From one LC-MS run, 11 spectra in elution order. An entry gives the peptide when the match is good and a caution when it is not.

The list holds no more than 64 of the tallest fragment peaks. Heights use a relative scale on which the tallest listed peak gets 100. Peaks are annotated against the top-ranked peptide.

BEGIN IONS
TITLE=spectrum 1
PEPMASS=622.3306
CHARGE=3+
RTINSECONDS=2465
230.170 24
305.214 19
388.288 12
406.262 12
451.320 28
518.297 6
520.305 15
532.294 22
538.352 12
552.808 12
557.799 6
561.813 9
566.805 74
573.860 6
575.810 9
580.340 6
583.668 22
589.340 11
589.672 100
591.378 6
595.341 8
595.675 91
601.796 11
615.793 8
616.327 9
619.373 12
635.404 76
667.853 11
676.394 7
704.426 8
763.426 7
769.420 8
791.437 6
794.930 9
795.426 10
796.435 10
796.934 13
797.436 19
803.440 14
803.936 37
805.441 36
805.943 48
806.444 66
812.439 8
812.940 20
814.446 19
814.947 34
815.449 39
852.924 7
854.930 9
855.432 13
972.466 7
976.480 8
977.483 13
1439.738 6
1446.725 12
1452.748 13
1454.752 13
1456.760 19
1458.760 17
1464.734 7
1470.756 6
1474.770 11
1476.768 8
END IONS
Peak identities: y1 +K(tmtpro) at 451.320, y2 +S at 538.352, y3 +P at 635.404, b1 +(tmtpro)-T at 406.262, b2 +N at 520.305, b3 +V at 619.373, b4 +G at 676.394, b5 +S at 763.426, b8(2+) +SGR at 532.294, b9(2+) +S(ph) at 615.793, y4-H3PO4 at 704.426, b9-H3PO4(2+) at 566.805, a3 at 591.378, p-H3PO4(3+) at 589.672, p-H2O(3+) at 616.327, tag ion at 305.214
Best candidate: (tmtpro)-TNVGSSGRS(ph)PSK(tmtpro)
Conf.: 98%
Formula: C62[13C]14H132N19[15N]4O28P
Mass error: -0.1 ppm
Cleavages seen: 9 of 11
From protein: Protein transport protein Sec61 subunit beta (Sec61b, Q9CQS8)

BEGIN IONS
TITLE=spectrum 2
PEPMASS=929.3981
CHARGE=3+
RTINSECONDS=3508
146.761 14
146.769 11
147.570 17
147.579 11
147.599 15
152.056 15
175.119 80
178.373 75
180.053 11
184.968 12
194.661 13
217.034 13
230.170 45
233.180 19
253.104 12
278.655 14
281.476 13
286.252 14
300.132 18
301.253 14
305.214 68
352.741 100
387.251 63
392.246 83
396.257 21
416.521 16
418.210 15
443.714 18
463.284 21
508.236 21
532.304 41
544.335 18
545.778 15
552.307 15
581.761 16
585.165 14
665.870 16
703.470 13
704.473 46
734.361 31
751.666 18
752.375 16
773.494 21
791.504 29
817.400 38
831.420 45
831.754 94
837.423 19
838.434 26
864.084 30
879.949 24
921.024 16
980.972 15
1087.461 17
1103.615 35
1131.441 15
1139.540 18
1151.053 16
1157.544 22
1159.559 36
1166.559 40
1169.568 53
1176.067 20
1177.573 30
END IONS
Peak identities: y1 +R at 175.119, y3 +PK(tmtpro) at 704.473, y3(2+) at 352.741, b1 +(tmtpro)-S at 392.246, b2 +A at 463.284, y4-H3PO4 at 773.494, y4-H3PO4(2+) at 387.251, y7-H3PO4 at 1103.615, y7-H3PO4(2+) at 552.307, y9-H3PO4(2+) at 665.870, y12-H3PO4(2+) at 838.434, b3-H3PO4 at 532.304, b5-H3PO4 at 734.361, tag ion at 305.214
Best candidate: (tmtpro)-SAS(ph)SDT(ph)SEELNSQDS(ph)PK(tmtpro)R
Conf.: 30%
Other candidates: (tmtpro)-SASSDT(ph)S(ph)EELNSQDS(ph)PK(tmtpro)R, 30%; (tmtpro)-SAS(ph)SDTS(ph)EELNSQDS(ph)PK(tmtpro)R, 15%; (tmtpro)-SASS(ph)DT(ph)SEELNSQDS(ph)PK(tmtpro)R, 5%
Localization is not certain.

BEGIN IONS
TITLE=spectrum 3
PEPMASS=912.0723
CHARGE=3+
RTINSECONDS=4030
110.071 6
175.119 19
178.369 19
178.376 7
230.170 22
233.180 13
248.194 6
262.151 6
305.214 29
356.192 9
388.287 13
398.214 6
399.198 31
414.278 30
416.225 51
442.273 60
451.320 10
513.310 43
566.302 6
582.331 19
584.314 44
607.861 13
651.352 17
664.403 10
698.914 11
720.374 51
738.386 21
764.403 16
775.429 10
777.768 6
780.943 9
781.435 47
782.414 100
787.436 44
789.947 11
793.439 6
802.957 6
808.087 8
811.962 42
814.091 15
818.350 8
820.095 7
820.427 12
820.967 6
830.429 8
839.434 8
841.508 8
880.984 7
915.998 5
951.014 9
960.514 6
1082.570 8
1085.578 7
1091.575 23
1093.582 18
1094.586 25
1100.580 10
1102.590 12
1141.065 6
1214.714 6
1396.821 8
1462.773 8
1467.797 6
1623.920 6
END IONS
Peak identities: y1 +R at 175.119, y2 +S at 262.151, y4 +PG at 416.225, y6 +PA at 584.314, y8 +PT at 782.414, y9 +K(tmtpro) at 1214.714, y9(2+) at 607.861, y10(2+) +L at 664.403, b1 +(tmtpro)-H at 442.273, b2 +A at 513.310, y4-H2O at 398.214, y4-NH3 at 399.198, y6-H2O at 566.302, y8-H2O at 764.403, y11-H3PO4 at 1396.821, y11-H3PO4(2+) at 698.914, y13-H3PO4(2+) at 811.962, b3-H3PO4 at 582.331, a1 at 414.278, immonium H at 110.071, tag ion at 305.214
Best candidate: (tmtpro)-HAS(ph)S(ph)S(ph)PES(ph)LK(tmtpro)PTPAPGSR
Conf.: 99%
Formula: C92[13C]14H178N26[15N]4O45P4
Mass error: +3.2 ppm
Cleavages seen: 9 of 17
From protein: Serine/arginine repetitive matrix protein 2 (Srrm2, Q8BTI8)

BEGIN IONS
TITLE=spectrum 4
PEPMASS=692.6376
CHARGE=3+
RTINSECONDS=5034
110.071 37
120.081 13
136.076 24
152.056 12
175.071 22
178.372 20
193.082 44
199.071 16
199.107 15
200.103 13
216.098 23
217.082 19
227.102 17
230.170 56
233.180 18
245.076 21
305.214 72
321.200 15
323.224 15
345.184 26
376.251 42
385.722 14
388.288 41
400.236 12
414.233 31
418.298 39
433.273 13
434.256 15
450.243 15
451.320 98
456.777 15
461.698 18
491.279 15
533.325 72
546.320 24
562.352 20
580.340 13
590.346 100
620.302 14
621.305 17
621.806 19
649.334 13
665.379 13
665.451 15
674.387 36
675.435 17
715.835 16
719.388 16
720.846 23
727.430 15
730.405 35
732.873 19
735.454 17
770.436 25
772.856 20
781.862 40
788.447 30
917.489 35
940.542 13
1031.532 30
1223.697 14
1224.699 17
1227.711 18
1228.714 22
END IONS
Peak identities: y2 +SS at 193.082, b1 +(tmtpro)-L at 418.298, b2 +D at 533.325, b3 +G at 590.346, b5 +PT at 788.447, b6 +E at 917.489, b7 +N at 1031.532, y2-H2O at 175.071, b5-H2O at 770.436, a3 at 562.352, tag ion at 305.214
Best candidate: (tmtpro)-LDGPTENIS(ph)EDEAQSS
Conf.: 85%
Formula: C75[13C]7H132N19[15N]2O39P
Mass error: +0.3 ppm
Cleavages seen: 7 of 15
From protein: La ribonucleoprotein 1B (Larp1b, F6U5V1)

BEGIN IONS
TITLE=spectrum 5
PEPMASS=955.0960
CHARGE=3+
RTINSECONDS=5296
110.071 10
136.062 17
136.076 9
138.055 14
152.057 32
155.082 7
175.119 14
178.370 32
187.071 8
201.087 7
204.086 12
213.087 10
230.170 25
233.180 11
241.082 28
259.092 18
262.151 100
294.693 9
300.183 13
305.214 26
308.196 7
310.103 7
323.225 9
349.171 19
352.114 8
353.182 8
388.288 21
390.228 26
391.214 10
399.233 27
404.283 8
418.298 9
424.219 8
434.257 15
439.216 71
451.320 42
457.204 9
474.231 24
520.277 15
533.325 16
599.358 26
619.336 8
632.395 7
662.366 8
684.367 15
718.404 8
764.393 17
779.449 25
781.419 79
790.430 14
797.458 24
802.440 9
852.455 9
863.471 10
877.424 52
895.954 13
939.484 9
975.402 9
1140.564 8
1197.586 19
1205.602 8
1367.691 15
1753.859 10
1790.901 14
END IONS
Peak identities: y1 +R at 175.119, y2 +S at 262.151, y4 +PD at 474.231, y6 +PI at 684.367, y7 +P at 781.419, y7(2+) at 391.214, y8 +A at 852.455, y9 +S at 939.484, y11 +SN at 1140.564, y12 +G at 1197.586, y14 +GL at 1367.691, y19 at 1790.901, y19(2+) at 895.954, y4-NH3 at 457.204, y7-NH3 at 764.393, b3-H3PO4(2+) at 349.171, b5-H3PO4 at 975.402, PPI internal at 308.196, PPSA internal at 353.182, PPSAA internal at 424.219, PPIPD internal at 520.277, tag ion at 305.214
Best candidate: (tmtpro)-S(ph)RS(ph)PT(ph)PPSAAGLGSNSAPPIPDSR
Conf.: 95%
Formula: C105[13C]7H187N32[15N]2O47P3
Mass error: -0.5 ppm
Cleavages seen: 11 of 23
From protein: Calcium homeostasis endoplasmic reticulum protein (Cherp, Q8CGZ0)

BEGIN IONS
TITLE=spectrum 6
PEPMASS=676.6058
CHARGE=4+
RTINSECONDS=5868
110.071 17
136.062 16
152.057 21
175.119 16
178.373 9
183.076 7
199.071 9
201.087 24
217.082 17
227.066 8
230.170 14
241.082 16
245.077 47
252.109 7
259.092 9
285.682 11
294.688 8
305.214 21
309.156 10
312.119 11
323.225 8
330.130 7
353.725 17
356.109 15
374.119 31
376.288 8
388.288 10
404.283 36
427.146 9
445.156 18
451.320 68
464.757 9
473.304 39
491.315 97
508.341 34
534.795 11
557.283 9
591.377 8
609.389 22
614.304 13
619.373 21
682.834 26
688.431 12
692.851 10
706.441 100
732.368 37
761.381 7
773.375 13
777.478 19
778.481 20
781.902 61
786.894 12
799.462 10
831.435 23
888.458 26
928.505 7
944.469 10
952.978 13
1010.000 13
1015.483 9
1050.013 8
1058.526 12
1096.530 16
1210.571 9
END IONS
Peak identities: y1 +R at 175.119, y5 at 773.375, y8(2+) +PSR at 557.283, y9(2+) +N at 614.304, y10(2+) +H at 682.834, y11(2+) +V at 732.368, y12(2+) +V at 781.902, y13(2+) +V at 831.435, y14(2+) +N at 888.458, y15(2+) +E at 952.978, y16(2+) +N at 1010.000, y17(2+) +P at 1058.526, b1 +(tmtpro)-V at 404.283, b2 +S at 491.315, b5 +PPN at 799.462, b6 +E at 928.505, y8-NH3 at 1096.530, y9-NH3 at 1210.571, y15-NH3(2+) at 944.469, y17-NH3(2+) at 1050.013, b2-H2O at 473.304, a1 at 376.288, HN internal at 252.109, PPN internal at 309.156, immonium H at 110.071, tag ion at 305.214
Best candidate: (tmtpro)-VSPPNENVVVHNPSRPWWER
Conf.: 99%
Formula: C116[13C]7H184N34[15N]2O33
Mass error: -2.3 ppm
Cleavages seen: 14 of 19

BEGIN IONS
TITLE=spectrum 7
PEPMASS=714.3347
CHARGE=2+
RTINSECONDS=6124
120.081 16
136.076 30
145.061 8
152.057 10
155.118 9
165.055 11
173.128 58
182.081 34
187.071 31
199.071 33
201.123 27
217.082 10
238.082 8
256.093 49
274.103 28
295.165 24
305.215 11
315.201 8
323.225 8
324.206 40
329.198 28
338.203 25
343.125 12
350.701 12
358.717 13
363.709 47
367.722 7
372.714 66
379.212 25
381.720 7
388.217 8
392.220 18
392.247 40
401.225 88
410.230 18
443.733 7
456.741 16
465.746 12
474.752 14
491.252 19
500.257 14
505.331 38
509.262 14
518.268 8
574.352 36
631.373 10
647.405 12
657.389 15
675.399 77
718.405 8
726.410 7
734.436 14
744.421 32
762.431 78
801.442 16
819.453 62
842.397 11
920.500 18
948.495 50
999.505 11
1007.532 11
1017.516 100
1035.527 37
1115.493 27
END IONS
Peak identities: y1 +Y at 182.081, y2 +L at 295.165, b1 +(tmtpro)-S at 392.247, b2 +L at 505.331, b3-H3PO4 at 574.352, b4-H3PO4 at 675.399, b5-H3PO4 at 762.431, b5-H2O at 842.397, b6-H3PO4 at 819.453, b7-H3PO4 at 948.495, b8-H3PO4 at 1035.527, b8-H2O at 1115.493, SGE-H2O internal at 256.093, SGE internal at 274.103, immonium Y at 136.076, tag ion at 305.215
Best candidate: (tmtpro)-SLS(ph)TSGESLY
Conf.: 95%
Formula: C52[13C]7H96N11[15N]2O25P
Mass error: -0.3 ppm
Cleavages seen: 4 of 9
From protein: DnaJ homolog subfamily C member 5 (Dnajc5, P60904)

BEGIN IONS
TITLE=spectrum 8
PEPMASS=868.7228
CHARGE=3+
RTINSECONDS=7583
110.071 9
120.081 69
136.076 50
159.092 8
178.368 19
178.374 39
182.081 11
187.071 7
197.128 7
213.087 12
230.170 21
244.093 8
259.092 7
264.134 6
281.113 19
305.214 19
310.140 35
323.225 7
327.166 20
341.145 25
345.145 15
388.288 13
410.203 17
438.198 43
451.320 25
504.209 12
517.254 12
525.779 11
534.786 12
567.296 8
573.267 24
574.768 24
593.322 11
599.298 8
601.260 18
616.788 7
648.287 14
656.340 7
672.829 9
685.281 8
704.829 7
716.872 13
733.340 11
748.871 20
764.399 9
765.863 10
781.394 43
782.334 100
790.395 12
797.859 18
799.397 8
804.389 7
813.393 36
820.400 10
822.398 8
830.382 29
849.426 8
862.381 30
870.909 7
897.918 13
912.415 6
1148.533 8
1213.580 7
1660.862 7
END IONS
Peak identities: y1 +Y at 182.081, y2 +Y at 345.145, y5 +PDQ at 685.281, y6 +P at 782.334, b5(2+) at 517.254, b6 +D at 1148.533, b6(2+) at 574.768, b7(2+) +M(ox) at 648.287, b8(2+) +I at 704.829, b9(2+) +G at 733.340, b10(2+) +E at 797.859, b11(2+) +E at 862.381, b6-H3PO4(2+) at 525.779, b7-H3PO4(2+) at 599.298, b10-H3PO4(2+) at 748.871, b11-H3PO4(2+) at 813.393, PPD internal at 310.140, PDQ internal at 341.145, PPDQ internal at 438.198, PDQY internal at 504.209, PPDQY internal at 601.260, immonium Y at 136.076, tag ion at 305.214
Best candidate: (tmtpro)-LRS(ph)YEDM(ox)IGEEVPPDQYY
Conf.: 98%
Formula: C106[13C]7H168N23[15N]2O41PS
Mass error: +0.1 ppm
Cleavages seen: 11 of 17

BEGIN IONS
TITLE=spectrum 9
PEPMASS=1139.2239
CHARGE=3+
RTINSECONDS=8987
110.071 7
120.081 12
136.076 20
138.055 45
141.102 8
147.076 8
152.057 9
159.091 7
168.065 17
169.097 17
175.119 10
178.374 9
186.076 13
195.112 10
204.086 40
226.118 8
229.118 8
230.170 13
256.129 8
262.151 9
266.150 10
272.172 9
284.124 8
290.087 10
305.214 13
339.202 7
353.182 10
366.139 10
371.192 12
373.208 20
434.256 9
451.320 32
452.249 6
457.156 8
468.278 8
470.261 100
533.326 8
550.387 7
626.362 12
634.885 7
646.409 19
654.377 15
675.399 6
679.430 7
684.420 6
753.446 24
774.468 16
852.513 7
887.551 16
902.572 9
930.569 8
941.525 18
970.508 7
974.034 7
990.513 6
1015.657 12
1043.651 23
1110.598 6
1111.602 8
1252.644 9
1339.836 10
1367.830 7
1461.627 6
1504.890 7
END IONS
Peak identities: y4 at 373.208, y5 +P at 470.261, b6 at 930.569, b7 +L at 1043.651, b9(2+) +PQ at 634.885, b10 +V at 1367.830, b10(2+) at 684.420, b11 +H at 1504.890, y5-H2O at 452.249, b20-H3PO4(2+) at 1252.644, a6 at 902.572, a7 at 1015.657, a10 at 1339.836, SAP internal at 256.129, APP internal at 266.150, LPQ internal at 339.202, SAPP internal at 353.182, ELAG internal at 371.192, immonium H at 110.071, immonium W at 159.091, tag ion at 305.214
Best candidate: (tmtpro)-RELAGVLPQVHGSWES(ph)LNEDWSAPPASV
Conf.: 55%
Other candidates: (tmtpro)-RELAGVLPQVHGSWESLNEDWS(ph)APPASV, 20%; (tmtpro)-RELAGVLPQVHGS(ph)WESLNEDWSAPPASV, 15%
Localization is not certain.
From protein: CDC42 effector protein 1 (Cdc42ep1, A0A0R4J0S1)

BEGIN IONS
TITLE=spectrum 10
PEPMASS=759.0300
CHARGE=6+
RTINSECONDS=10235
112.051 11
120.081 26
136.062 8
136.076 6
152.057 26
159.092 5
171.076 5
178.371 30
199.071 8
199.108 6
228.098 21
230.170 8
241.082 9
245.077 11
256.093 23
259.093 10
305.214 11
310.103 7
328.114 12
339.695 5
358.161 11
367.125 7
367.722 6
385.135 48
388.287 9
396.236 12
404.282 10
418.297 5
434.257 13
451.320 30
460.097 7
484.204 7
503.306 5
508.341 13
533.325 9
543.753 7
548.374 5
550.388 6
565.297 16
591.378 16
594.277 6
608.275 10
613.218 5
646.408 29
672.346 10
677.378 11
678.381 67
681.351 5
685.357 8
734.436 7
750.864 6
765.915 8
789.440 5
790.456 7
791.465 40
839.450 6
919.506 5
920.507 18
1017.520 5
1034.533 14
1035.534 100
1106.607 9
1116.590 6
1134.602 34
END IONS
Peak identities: y1 +K(tmtpro) at 451.320, y2 +G at 508.341, y6 at 1034.533, y12(2+) at 920.507, b1 +(tmtpro)-E at 434.257, b2 +M at 565.297, b3 +L at 678.381, b4 +L at 791.465, immonium F at 120.081, immonium Y at 136.076, tag ion at 305.214, y6+i at 1035.534
Best candidate: (tmtpro)-EMLLHAFEGY(ph)N(deam)VC(cam)IFAY(ph)GQTGAGK(tmtpro)SYTMMGK(tmtpro) with an M+1 precursor
Conf.: 35%
Other candidates: (tmtpro)-EMLLHAFEGY(ph)NVC(cam)IFAY(ph)GQTGAGK(tmtpro)SYTMMGK(tmtpro) with an M+2 precursor, 20%; (tmtpro)-EMLLHAFEGY(ph)NVC(cam)IFAY(ph)GQ(deam)TGAGK(tmtpro)SYTMMGK(tmtpro) with an M+1 precursor, 10%; (tmtpro)-EMLLHAFEGY(ph)NVC(cam)IFAYGQTGAGK(tmtpro)S(ph)YTMMGK(tmtpro) with an M+2 precursor, 5%

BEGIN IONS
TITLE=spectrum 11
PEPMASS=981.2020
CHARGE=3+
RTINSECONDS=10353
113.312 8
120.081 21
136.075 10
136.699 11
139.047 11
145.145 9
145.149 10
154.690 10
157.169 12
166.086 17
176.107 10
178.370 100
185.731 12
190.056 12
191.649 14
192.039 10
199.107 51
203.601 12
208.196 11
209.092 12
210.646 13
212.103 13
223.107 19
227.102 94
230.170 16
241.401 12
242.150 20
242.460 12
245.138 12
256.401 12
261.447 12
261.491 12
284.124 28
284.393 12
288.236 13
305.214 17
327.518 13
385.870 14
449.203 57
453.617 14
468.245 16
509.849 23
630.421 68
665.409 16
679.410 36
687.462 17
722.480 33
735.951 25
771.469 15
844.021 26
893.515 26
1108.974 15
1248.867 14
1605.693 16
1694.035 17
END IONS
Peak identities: y1 +F at 166.086, y2 +G at 223.107, y4 +PE at 449.203, b6(2+) at 679.410, b7(2+) +I at 735.951, b8(2+) +A at 771.469, b4-H3PO4(2+) at 509.849, b6-H3PO4(2+) at 630.421, b8-H3PO4(2+) at 722.480, b10-H3PO4(2+) at 844.021, PEG internal at 284.124, PELQ internal at 468.245, immonium F at 120.081, tag ion at 305.214
Best candidate: (tmtpro)-K(tmtpro)VS(ph)LLQIAENPELQLQPEGF
Conf.: 90%
Formula: C118[13C]14H216N27[15N]4O41P
Mass error: -0.6 ppm
Cleavages seen: 6 of 19
From protein: Kelch domain-containing protein 7A (Klhdc7a, A2APT9)

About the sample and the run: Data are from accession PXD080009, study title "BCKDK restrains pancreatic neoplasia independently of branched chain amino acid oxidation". The sample originates from Mus musculus. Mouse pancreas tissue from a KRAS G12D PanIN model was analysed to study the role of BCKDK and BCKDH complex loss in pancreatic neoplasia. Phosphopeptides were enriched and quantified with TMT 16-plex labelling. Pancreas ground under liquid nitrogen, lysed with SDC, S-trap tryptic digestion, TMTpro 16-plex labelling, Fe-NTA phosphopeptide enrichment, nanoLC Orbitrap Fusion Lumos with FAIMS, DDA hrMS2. Sample details: material: pancreas tissue; extract: phosphopeptide enrichment (Fe-NTA). Digestion of the proteins employed trypsin. Mass spectrometer: Orbitrap Fusion Lumos. Fragmentation method: HCD.